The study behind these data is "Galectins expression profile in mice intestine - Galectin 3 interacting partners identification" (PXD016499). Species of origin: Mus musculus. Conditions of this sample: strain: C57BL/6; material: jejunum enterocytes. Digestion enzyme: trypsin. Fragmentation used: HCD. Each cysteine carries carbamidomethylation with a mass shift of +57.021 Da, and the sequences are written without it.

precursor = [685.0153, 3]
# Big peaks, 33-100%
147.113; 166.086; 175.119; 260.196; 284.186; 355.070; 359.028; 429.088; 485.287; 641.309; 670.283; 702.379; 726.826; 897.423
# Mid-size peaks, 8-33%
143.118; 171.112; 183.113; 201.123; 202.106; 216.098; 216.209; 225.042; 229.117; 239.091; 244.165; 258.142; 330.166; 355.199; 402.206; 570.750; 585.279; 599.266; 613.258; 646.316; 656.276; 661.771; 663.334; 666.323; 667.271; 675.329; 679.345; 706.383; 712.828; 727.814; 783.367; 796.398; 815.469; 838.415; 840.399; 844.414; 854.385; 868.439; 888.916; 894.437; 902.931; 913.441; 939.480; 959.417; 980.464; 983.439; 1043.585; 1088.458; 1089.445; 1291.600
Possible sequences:
- SDTERQNQEHNILLDIK - 99%
PTMs: none | Mass error: +0.2 ppm | Cleavages seen: 8 of 16 | Protein match: Keratin, type I cytoskeletal 20 (Krt20, Q9D312) | Taxon: Mus musculus | Neutral mass: 2052.024 Da
Labelled peaks: 147.113 = y1, 260.196 = y2, 613.258 = b10++, 661.771 = b11-NH3++, 670.283 = b11++, 726.826 = b12++, 783.367 = b13++, 888.916 = b15-NH3++, 897.423 = b15++, 959.417 = b8, 1088.458 = b9